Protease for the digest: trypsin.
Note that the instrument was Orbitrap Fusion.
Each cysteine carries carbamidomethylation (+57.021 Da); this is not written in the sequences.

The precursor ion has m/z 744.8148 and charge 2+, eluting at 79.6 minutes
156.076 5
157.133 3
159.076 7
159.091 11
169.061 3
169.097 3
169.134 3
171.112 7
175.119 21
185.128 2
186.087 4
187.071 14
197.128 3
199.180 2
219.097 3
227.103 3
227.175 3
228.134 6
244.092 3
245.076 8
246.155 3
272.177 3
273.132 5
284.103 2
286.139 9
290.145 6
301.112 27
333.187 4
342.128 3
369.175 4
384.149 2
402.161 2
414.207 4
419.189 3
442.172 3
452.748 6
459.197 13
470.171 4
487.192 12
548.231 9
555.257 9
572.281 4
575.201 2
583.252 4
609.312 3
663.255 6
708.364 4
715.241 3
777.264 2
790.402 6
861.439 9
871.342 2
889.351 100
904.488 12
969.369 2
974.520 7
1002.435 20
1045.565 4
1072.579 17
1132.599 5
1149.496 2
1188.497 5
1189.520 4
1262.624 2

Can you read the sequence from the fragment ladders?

A neutral mass of 1487.615 Da follows from the precursor at m/z 744.8148 with charge 2+.

With water plus a proton (19.018) as the starting point, the y ladder from the C-terminus reads:
y1 175.119: +156.101 = R
y2 290.145: +115.026 = D
y3 419.189: +129.044 = E
y4 548.231: +129.042 = E
y5 663.255: +115.024 = D
y7 889.351: +226.096 = a mass that would fit E + P
y8 1002.435: +113.084 = L/I
Difference between MH+ and the last y ion: 486.19 = an open gap

b series, reading in from the N-terminus, initial value a proton (1.007):
b 187.071: +186.064 = a mass that would fit W, or A + D, or E + G
b 301.112: +114.041 = N
b 487.192: +186.080 = W

Sequence with mass gaps: <gap 186.064>NWL<gap 226.096>DEEDR. L = Leu or Ile.

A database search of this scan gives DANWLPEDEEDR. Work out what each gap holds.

186.064: DA, 186.064 by calculation
226.096: PE, 226.095 by calculation
Whole peptide: calculated 1487.616 Da, measured 1487.615.

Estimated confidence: 99%
Ions assigned: y7 889.351, b3 301.112, y1 175.119, y8 1002.435, b2 187.071, a4 459.197, b4 487.192, imm(W) 159.091, y4 548.231, ED internal 245.076, a2 159.076, y2 290.145, y5 663.255, b5-NH3 583.252, b4-NH3 470.171, AN internal 186.087, PED internal 342.128, PEDEED internal 715.241, y3 419.189, b2-H2O 169.061, PE internal 227.103, y3-NH3 402.161, y7-H2O 871.342
Further peaks fit a co-eluting peptide: GIDEPAPVYAVEAR (2+), giving b2 171.112, y2 246.155, b3 286.139, y6 708.364, y8 904.488, y10 1072.579